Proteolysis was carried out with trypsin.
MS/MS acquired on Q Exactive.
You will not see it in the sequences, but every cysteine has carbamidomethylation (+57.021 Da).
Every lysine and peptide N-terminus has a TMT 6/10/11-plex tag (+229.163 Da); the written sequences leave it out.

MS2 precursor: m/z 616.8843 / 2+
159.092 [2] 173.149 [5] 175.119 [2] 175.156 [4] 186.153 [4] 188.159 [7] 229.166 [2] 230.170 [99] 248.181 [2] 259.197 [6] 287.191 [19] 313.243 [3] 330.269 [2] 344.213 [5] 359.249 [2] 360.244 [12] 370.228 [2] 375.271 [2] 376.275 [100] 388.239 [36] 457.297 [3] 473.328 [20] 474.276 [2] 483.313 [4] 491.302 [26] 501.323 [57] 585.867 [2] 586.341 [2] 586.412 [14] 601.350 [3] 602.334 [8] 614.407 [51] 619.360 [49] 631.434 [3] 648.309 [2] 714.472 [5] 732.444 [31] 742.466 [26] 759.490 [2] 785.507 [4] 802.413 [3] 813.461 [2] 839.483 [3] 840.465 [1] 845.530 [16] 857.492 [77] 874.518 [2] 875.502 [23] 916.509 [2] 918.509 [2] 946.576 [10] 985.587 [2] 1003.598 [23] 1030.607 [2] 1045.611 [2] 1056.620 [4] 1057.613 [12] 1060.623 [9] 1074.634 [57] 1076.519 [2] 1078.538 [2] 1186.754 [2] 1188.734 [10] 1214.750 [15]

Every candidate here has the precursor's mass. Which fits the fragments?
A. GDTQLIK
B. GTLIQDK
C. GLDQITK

Best fit: B

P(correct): 99%
Identified fragments: 230.170 (whole tag), 259.197 (a1), 287.191 (b1), 359.249 (y1-NH3), 360.244 (a2), 370.228 (b2-H2O), 376.275 (y1), 388.239 (b2), 473.328 (a3), 474.276 (y2-NH3), 483.313 (b3-H2O), 491.302 (y2), 501.323 (b3), 586.412 (a4), 601.350 (y3-H2O), 602.334 (y3-NH3), 614.407 (b4), 619.360 (y3), 714.472 (a5), 732.444 (y4), 742.466 (b5), 839.483 (b6-H2O), 840.465 (b6-NH3), 845.530 (y5), 857.492 (b6), 946.576 (y6)